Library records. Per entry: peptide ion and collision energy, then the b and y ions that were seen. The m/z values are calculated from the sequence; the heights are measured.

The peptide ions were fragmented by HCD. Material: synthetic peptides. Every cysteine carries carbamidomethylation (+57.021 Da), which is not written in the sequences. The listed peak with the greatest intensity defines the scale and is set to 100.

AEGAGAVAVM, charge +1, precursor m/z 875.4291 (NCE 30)
• 201.087|20 = b2
• 249.127|21 = y2
• 258.108|43 = b3
• 329.146|30 = b4
• 386.167|39 = b5
• 457.204|100 = b6
• 556.273|90 = b7
• 627.310|82 = b8
• 726.378|14 = b9

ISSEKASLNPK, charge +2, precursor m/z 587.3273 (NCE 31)
• 147.113|5 = y1
• 201.123|16 = b2
• 244.166|60 = y2
• 358.208|10 = y3
• 379.232|7 = y7 2+
• 417.198|5 = b4
• 443.753|4 = y8 2+
• 471.293|4 = y4
• 487.269|48 = y9 2+
• 530.785|100 = y10 2+
• 545.293|3 = b5
• 558.325|18 = y5
• 616.330|9 = b6
• 629.362|43 = y6
• 703.362|6 = b7
• 757.457|24 = y7
• 816.446|5 = b8
• 886.499|12 = y8
• 930.489|21 = b9
• 973.531|27 = y9
• 1060.563|18 = y10

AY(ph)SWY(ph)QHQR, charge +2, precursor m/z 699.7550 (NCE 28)
• 175.119|46 = y1
• 303.178|20 = y2
• 315.074|53 = b2
• 402.106|38 = b3
• 440.236|16 = y3
• 542.722|100 = y7 2+
• 568.295|21 = y4
• 664.236|22 = y8 2+
• 811.325|61 = y5
• 997.404|19 = y6
• 1084.436|45 = y7

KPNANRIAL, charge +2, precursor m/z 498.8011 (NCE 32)
• 132.102|6 = y1
• 203.139|3 = y2
• 226.155|5 = b2
• 341.193|4 = b6 2+
• 397.735|2 = b7 2+
• 433.254|6 = b8 2+
• 434.754|27 = y8 2+
• 472.324|1 = y4
• 586.367|6 = y5
• 657.404|13 = y6
• 771.447|37 = y7
• 868.500|100 = y8

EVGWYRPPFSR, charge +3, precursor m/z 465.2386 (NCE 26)
• 229.118|3 = b2
• 302.166|2 = y5 2+
• 380.217|11 = y6 2+
• 461.748|100 = y7 2+
• 506.272|3 = y4
• 554.788|10 = y8 2+
• 583.299|87 = y9 2+
• 603.325|6 = y5
• 632.833|3 = y10 2+

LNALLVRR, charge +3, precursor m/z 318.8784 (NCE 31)
• 175.119|100 = y1
• 228.134|5 = b2
• 272.190|19 = y4 2+
• 299.171|11 = b3
• 328.732|21 = y5 2+
• 331.220|4 = y2
• 364.250|57 = y6 2+
• 421.272|95 = y7 2+
• 430.288|11 = y3
• 543.373|14 = y4
• 656.457|5 = y5

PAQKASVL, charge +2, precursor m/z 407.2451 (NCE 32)
• 132.102|100 = y1
• 169.097|65 = b2
• 231.170|17 = y2
• 292.164|10 = b6 2+
• 297.156|57 = b3
• 425.251|27 = b4
• 496.288|56 = b5
• 517.334|34 = y5
• 583.320|43 = b6
• 645.393|19 = y6
• 682.388|14 = b7
• 716.430|40 = y7

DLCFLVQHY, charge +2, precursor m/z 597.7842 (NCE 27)
• 182.081|4 = y1
• 229.118|41 = b2
• 319.140|57 = y2
• 330.179|1 = y5 2+
• 389.149|73 = b3
• 447.199|29 = y3
• 483.729|93 = y7 2+
• 507.247|1 = b8 2+
• 536.217|23 = b4
• 540.271|3 = y8 2+
• 546.267|76 = y4
• 649.301|13 = b5
• 659.351|78 = y5
• 748.370|3 = b6
• 806.420|100 = y6
• 966.450|75 = y7

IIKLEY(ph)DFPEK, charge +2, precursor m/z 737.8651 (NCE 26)
• 147.113|7 = y1
• 227.175|10 = b2
• 276.155|2 = y2
• 355.270|6 = b3
• 373.208|20 = y3
• 468.354|10 = b4
• 520.277|24 = y4
• 597.397|4 = b5
• 624.781|100 = y9 2+
• 635.304|2 = y5
• 681.323|22 = y10 2+
• 840.427|2 = b6
• 878.333|12 = y6
• 955.454|15 = b7
• 1007.376|21 = y7
• 1102.522|11 = b8
• 1120.460|52 = y8
• 1248.555|19 = y9
• 1328.617|5 = b10

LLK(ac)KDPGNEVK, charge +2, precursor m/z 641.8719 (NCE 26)
• 147.113|11 = y1
• 227.175|7 = b2
• 246.181|15 = y2
• 375.224|2 = y3
• 397.281|37 = b3
• 519.285|11 = b9 2+
• 525.376|4 = b4
• 528.788|68 = y9 2+
• 546.288|2 = y5
• 568.819|7 = b10 2+
• 585.330|24 = y10 2+
• 640.403|74 = b5
• 643.341|100 = y6
• 758.368|24 = y7
• 886.463|33 = y8
• 1037.563|14 = b9
• 1056.568|17 = y9
• 1136.631|10 = b10

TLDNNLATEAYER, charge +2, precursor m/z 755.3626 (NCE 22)
• 175.119|8 = y1
• 215.139|28 = b2
• 304.162|13 = y2
• 330.166|13 = b3
• 444.209|8 = b4
• 467.225|18 = y3
• 538.262|23 = y4
• 558.252|13 = b5
• 648.297|15 = y11 2+
• 667.305|23 = y5
• 671.336|21 = b6
• 704.839|5 = y12 2+
• 742.373|8 = b7
• 768.352|59 = y6
• 839.389|100 = y7
• 952.473|26 = y8
• 1066.516|13 = y9
• 1180.559|10 = y10
• 1295.586|33 = y11

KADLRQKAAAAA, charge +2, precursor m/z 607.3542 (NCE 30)
• 161.092|6 = y2
• 232.129|3 = y3
• 315.166|15 = b3
• 450.275|14 = y9 2+
• 456.275|11 = b8 2+
• 491.793|28 = b9 2+
• 507.788|4 = y10 2+
• 527.312|75 = b10 2+
• 543.307|6 = y11 2+
• 562.830|100 = b11 2+
• 584.352|4 = b5
• 712.410|3 = b6
• 840.505|5 = b7
• 899.542|13 = y9
• 911.542|6 = b8
• 982.579|4 = b9
• 1014.569|3 = y10
• 1053.616|3 = b10
• 1085.606|3 = y11

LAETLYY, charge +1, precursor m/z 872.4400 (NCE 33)
• 182.081|9 = y1
• 185.128|81 = b2
• 314.171|59 = b3
• 345.145|56 = y2
• 415.219|100 = b4
• 528.303|30 = b5

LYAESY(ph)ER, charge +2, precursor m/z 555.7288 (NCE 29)
• 175.119|3 = y1
• 277.155|24 = b2
• 304.162|1 = y2
• 348.192|5 = b3
• 417.655|1 = y6 2+
• 477.234|1 = b4
• 499.187|5 = y7 2+
• 547.191|4 = y3
• 634.223|23 = y4
• 763.266|11 = y5
• 834.303|100 = y6
• 997.366|16 = y7